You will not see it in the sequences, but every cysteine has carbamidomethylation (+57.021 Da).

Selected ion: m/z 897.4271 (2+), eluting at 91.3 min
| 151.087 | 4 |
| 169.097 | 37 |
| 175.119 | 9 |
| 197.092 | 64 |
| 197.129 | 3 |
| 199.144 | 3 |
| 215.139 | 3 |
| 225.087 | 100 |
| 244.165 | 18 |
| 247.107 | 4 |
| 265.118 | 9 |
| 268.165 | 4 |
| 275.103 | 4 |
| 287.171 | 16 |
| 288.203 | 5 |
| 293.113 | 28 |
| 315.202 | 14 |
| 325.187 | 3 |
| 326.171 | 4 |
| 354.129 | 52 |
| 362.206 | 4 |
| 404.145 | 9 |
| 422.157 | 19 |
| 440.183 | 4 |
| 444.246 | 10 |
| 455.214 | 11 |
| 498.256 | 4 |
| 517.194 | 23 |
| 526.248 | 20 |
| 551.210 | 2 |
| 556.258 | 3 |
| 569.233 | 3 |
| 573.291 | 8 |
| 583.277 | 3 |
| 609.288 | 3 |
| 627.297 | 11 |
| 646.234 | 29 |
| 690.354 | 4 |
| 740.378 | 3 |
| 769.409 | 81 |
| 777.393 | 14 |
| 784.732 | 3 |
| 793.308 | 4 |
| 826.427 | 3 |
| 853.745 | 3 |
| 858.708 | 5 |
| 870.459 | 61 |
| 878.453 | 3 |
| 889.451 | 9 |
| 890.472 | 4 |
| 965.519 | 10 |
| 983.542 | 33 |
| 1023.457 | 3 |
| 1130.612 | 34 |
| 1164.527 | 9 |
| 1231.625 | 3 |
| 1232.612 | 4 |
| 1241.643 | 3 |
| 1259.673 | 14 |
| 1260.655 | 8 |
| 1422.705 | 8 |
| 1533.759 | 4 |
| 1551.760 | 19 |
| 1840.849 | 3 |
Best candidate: [+42.0106]-AEEYEFLTPVEEAPK [confident]
Modifications: acetylation on the N-terminus
Precursor error: -0.6 ppm
Matched intensity: 73%
Backbone bonds with an ion: 10 of 14
From protein: Rho GDP-dissociation inhibitor 1 (ARHGDIA, P52565)
Location: 153-167
Measured neutral mass: 1792.840 Da
Residues whose order the peaks leave open: A1-E2, Y4-E5, P9-V10, P14-K15
Assigned peaks:
m/z 169.097: internal AP
m/z 197.129: internal PV
m/z 215.139: internal LT
m/z 225.087: b2-H2O
m/z 244.165: y2
m/z 265.118: internal EY-CO
m/z 275.103: internal EY-H2O
m/z 293.113: internal EY
m/z 315.202: y3
m/z 326.171: internal PVE
m/z 354.129: b3-H2O
m/z 362.206: internal FLT
m/z 404.145: internal EEY-H2O
m/z 422.157: internal EEY
m/z 440.183: internal YEF
m/z 444.246: y4
m/z 455.214: internal PVEE
m/z 517.194: b4-H2O
m/z 526.248: internal PVEEA
m/z 556.258: y5-NH3
m/z 573.291: y5
m/z 646.234: b5-H2O
m/z 769.409: y7
m/z 793.308: b6-H2O
m/z 870.459: y8
m/z 983.542: y9
m/z 1130.612: y10
m/z 1241.643: y11-H2O
m/z 1422.705: y12
m/z 1533.759: y13-H2O
m/z 1551.760: y13

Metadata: Material from Homo sapiens was analysed. Sample details: material: monocyte culture supernatant (secretome); method: SDS-PAGE in-gel digest, nanoLC-MS/MS Q Exactive HCD, label-free. The peptides result from digestion with trypsin. Note that fragmentation was by HCD.